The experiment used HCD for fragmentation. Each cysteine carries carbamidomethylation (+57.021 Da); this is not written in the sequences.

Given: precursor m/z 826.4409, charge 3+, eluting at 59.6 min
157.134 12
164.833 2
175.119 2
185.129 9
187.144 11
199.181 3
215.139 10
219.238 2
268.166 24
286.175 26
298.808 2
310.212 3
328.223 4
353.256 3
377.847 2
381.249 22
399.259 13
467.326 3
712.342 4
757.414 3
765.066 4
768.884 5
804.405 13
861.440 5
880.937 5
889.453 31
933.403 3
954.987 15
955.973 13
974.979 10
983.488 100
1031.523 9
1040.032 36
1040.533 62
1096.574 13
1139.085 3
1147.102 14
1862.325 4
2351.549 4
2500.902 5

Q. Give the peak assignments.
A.
a2 157.134
y1 175.119
b2 185.129
LT-CO internal 187.144
LT internal 215.139
b3-H2O 268.166
b3 286.175
LTL-H2O internal 310.212
LTL internal 328.223
b4-H2O 381.249
b4 399.259
y11^2+ 712.342
b8 757.414
y20^3+ 765.066
y12^2+ 768.884
y13^2+ 804.405
y15-NH3^2+ 880.937
y15^2+ 889.453
y16^2+ 954.987
y17-NH3^2+ 974.979
y17^2+ 983.488
y18-NH3^2+ 1031.523
y18^2+ 1040.032
y18^2+ isotope 1040.533
y19^2+ 1096.574
y20^2+ 1147.102

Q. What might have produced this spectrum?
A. ALTLLGMGLALFRNHQSSYQTR
P(correct): 99%
Next best: n/a